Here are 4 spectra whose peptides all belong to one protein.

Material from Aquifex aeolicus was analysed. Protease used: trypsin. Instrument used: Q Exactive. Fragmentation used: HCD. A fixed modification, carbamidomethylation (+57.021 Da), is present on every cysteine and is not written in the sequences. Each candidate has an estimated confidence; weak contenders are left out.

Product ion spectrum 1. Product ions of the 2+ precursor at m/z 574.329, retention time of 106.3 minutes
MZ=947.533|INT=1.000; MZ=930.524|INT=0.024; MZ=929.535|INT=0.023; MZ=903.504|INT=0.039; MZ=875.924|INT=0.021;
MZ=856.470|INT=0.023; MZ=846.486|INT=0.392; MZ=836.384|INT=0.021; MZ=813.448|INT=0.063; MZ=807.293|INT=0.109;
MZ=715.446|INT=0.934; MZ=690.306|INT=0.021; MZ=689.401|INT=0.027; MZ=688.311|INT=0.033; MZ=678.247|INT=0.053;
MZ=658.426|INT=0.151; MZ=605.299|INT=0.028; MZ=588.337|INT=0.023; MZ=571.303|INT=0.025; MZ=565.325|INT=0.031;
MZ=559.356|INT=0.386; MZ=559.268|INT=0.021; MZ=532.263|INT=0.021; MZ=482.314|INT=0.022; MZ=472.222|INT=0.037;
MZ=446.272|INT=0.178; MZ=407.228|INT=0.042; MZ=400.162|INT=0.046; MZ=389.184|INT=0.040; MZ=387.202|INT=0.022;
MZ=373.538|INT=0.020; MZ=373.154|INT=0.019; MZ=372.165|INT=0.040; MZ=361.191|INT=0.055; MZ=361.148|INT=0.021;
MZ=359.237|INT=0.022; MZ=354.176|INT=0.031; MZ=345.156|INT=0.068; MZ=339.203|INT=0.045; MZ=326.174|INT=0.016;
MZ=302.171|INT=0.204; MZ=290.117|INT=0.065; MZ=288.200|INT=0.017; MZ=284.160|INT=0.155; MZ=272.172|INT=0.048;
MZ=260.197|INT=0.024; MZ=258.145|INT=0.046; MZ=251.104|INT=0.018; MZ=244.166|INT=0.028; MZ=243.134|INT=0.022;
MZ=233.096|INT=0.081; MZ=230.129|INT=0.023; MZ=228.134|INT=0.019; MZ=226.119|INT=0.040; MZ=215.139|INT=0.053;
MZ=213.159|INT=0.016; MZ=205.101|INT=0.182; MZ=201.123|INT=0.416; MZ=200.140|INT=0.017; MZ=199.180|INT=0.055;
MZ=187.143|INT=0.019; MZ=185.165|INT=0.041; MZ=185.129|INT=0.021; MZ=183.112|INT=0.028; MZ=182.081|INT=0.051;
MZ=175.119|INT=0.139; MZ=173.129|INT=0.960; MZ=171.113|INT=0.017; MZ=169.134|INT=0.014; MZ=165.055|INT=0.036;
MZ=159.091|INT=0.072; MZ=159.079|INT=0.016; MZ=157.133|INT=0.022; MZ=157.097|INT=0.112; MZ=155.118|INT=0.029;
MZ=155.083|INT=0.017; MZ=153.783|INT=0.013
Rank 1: TVTMGVISALR
Match confidence: 0.99
Other contenders: nothing close
Interpreted peaks: 175.119 y1+, 288.200 y2+, 359.237 y3+, 446.272 y4+, 559.356 y5+, 658.426 y6+, 715.446 y7+, 846.486 y8+, 947.533 y9+, 201.123 b2+, 302.171 b3+, 183.112 b2-H2O+, 284.160 b3-H2O+, 472.222 b5-H2O+, 173.129 a2+, 565.325 p-H2O++, 157.097 internal-GV, 157.133 internal-AL-CO, 185.129 internal-AL, 185.165 internal-VI-CO, 205.101 internal-TM-CO, 213.159 internal-VI, 233.096 internal-TM, 290.117 internal-TMG, 389.184 internal-VTMG

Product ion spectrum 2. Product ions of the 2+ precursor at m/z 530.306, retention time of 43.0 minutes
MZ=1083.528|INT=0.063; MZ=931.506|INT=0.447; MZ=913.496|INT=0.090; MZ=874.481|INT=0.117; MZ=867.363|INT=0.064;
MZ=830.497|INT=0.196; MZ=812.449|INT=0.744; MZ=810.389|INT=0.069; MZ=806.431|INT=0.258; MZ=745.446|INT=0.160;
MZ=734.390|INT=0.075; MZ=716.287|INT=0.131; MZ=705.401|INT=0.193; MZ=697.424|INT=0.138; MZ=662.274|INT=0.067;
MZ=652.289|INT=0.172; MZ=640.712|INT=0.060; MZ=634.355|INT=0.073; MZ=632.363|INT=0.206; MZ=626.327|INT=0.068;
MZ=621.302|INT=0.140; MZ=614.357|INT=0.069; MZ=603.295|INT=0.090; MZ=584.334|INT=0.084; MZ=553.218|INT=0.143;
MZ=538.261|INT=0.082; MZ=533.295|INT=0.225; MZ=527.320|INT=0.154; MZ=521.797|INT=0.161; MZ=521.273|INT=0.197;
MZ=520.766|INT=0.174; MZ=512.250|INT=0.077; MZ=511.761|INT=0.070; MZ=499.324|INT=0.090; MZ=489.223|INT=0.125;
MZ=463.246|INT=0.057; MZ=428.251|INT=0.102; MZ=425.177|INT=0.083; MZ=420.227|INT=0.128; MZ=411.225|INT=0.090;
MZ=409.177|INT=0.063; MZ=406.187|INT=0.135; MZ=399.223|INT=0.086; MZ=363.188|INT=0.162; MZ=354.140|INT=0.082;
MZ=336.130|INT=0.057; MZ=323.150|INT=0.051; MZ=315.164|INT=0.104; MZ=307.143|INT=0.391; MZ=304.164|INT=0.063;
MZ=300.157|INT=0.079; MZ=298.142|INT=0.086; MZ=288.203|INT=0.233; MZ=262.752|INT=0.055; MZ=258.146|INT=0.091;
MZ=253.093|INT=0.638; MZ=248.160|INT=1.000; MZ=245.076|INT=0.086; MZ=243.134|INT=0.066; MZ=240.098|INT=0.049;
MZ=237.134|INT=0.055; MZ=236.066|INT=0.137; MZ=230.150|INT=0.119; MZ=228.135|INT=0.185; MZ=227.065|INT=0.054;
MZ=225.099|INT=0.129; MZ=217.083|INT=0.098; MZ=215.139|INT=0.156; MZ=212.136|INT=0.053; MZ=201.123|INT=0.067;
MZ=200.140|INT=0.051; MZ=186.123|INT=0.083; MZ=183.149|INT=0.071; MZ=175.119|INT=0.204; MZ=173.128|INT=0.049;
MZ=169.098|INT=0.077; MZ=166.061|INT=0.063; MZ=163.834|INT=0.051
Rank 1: KGEIVGIDTK
Match confidence: 0.99
Other contenders: nothing close
Interpreted peaks: 248.160 y2+, 363.188 y3+, 533.295 y5+, 632.363 y6+, 745.446 y7+, 874.481 y8+, 931.506 y9+, 186.123 b2+, 315.164 b3+, 428.251 b4+, 527.320 b5+, 584.334 b6+, 697.424 b7+, 812.449 b8+, 913.496 b9+, 230.150 y2-H2O+, 258.146 y5-H2O++, 614.357 y6-H2O+, 169.098 b2-NH3+, 298.142 b3-NH3+, 411.225 b4-NH3+, 499.324 a5+, 521.797 p-NH3++, 215.139 internal-EI-CO, 217.083 internal-DT, 243.134 internal-EI, 300.157 internal-GEI, 399.223 internal-GEIV

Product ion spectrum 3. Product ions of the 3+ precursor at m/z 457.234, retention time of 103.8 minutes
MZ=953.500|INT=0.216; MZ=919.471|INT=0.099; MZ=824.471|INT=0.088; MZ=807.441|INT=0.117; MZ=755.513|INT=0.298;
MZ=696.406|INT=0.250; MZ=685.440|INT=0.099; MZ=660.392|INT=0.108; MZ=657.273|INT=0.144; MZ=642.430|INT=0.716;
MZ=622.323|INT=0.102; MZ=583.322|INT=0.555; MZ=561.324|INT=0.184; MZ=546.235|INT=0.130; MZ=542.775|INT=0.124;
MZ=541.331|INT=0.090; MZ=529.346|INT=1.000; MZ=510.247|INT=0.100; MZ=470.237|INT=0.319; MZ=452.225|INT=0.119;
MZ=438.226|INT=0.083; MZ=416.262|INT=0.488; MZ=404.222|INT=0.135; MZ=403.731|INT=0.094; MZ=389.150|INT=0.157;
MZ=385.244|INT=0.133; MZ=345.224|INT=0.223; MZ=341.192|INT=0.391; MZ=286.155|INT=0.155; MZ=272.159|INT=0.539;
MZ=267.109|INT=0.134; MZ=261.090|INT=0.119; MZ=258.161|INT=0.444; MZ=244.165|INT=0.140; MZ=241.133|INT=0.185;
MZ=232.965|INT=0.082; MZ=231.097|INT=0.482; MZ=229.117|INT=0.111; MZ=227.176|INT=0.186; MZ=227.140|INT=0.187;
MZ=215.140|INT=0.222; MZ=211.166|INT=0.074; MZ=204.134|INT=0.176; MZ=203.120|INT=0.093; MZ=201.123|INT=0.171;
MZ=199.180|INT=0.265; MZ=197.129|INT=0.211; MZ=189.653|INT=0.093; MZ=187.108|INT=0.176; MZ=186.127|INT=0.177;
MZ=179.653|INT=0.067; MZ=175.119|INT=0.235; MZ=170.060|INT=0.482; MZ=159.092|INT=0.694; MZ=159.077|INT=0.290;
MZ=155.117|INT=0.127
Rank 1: WVMEQIIEHGK
Match confidence: 0.99
Other contenders: nothing close
Interpreted peaks: 204.134 y2+, 341.192 y3+, 470.237 y4+, 583.322 y5+, 696.406 y6+, 824.471 y7+, 953.500 y8+, 542.775 y9++, 286.155 b2+, 546.235 b4+, 187.108 y2-NH3+, 452.225 y4-H2O+, 807.441 y7-NH3+, 403.731 y7-H2O++, 404.222 y7-NH3++, 657.273 b5-NH3+, 258.161 a2+, 389.150 internal-MEQ, 159.092 Imm-W

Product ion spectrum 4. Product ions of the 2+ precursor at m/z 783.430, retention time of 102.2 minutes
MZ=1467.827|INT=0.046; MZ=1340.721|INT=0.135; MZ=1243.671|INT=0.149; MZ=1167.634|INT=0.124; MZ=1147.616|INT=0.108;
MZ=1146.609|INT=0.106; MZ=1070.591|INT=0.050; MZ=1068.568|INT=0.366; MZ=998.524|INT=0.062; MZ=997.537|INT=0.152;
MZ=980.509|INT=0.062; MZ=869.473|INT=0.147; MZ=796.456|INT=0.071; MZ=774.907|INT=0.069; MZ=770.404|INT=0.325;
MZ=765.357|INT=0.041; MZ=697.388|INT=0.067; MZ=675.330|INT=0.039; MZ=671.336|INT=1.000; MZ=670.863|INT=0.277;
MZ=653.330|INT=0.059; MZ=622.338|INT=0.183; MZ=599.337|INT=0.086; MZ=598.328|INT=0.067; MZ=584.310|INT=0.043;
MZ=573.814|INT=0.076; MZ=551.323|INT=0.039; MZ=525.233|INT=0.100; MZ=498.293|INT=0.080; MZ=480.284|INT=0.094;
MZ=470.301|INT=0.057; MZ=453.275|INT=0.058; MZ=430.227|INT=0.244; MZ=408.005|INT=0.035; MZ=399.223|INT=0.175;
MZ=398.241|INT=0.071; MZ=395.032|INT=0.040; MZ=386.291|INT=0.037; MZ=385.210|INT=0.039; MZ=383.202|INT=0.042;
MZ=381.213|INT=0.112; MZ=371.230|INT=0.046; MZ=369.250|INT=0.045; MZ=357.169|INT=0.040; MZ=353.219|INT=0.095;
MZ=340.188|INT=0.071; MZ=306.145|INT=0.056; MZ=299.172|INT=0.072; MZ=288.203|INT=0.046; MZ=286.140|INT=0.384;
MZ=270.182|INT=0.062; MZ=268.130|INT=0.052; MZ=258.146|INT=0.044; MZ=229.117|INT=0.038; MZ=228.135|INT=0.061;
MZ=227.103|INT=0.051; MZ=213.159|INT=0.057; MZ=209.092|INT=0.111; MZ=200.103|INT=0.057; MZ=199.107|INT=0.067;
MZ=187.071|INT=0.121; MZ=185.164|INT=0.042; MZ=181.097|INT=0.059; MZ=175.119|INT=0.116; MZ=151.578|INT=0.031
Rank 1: EGVLVAQVVPGSPADK
Match confidence: 0.99
Other contenders: nothing close
Interpreted peaks: 430.227 y4+, 671.336 y7+, 770.404 y8+, 869.473 y9+, 997.537 y10+, 1068.568 y11+, 1167.634 y12+, 187.071 b2+, 286.140 b3+, 399.223 b4+, 498.293 b5+, 697.388 b7+, 796.456 b8+, 653.330 y7-H2O+, 980.509 y10-NH3+, 268.130 b3-H2O+, 381.213 b4-H2O+, 480.284 b5-H2O+, 551.323 b6-H2O+, 258.146 a3+, 371.230 a4+, 470.301 a5+, 185.164 internal-VL-CO, 200.103 internal-AQ, 213.159 internal-VL, 228.135 internal-QV, 270.182 internal-GVL, 299.172 internal-VAQ, 353.219 internal-VVPG, 369.250 internal-GVLV, 398.241 internal-VAQV, 525.233 internal-PGSPAD

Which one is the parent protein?
Periplasmic serine protease (htrA, O67436).

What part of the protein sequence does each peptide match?
KGEIVGIDTK (116-125), TVTMGVISALR (172-182), WVMEQIIEHGK (241-251), EGVLVAQVVPGSPADK (276-291).

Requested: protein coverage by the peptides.
The sequence coverage is 48 of 453 residues, equal to 11%.